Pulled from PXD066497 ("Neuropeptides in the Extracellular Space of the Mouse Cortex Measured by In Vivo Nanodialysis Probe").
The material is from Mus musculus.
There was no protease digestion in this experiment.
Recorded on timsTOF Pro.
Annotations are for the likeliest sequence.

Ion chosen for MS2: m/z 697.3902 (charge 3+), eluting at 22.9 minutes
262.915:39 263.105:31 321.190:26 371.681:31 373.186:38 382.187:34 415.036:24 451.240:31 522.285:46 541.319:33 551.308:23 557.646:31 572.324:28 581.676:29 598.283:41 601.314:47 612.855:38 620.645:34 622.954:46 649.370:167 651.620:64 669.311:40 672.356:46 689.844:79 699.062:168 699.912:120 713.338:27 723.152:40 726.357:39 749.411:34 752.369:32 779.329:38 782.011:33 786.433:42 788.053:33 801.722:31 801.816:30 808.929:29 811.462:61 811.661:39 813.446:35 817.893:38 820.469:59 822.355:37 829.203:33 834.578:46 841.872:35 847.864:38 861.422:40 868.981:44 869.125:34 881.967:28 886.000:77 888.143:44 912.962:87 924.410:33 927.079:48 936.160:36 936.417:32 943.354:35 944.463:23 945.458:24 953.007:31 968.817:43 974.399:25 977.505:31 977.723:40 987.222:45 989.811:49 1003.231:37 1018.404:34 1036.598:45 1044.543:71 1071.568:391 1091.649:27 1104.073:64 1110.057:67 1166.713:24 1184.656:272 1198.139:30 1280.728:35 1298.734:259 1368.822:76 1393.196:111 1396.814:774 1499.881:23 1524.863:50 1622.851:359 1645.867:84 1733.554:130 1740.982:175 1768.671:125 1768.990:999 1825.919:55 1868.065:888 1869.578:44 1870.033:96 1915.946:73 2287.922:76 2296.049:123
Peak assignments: [(373.186, "internal PAGF"), (649.370, "b5"), (811.462, "b14^2+"), (1071.568, "b8"), (1184.656, "b9"), (1280.728, "b10-NH3"), (1368.822, "a11"), (1396.814, "b11"), (1740.982, "a15"), (1768.990, "b15"), (1868.065, "b16")]
Ranked matches:
#1 LLREHWVHILVPAGFVFG - 90%
Mods: none; Monoisotopic mass: 2089.1625 Da; Matched intensity: 45%; Bond coverage: 7 of 17; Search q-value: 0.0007; Protein: NADH dehydrogenase [ubiquinone] 1 beta subcomplex subunit 1 (Ndufb1, P0DN34); Protein's organism: Mus musculus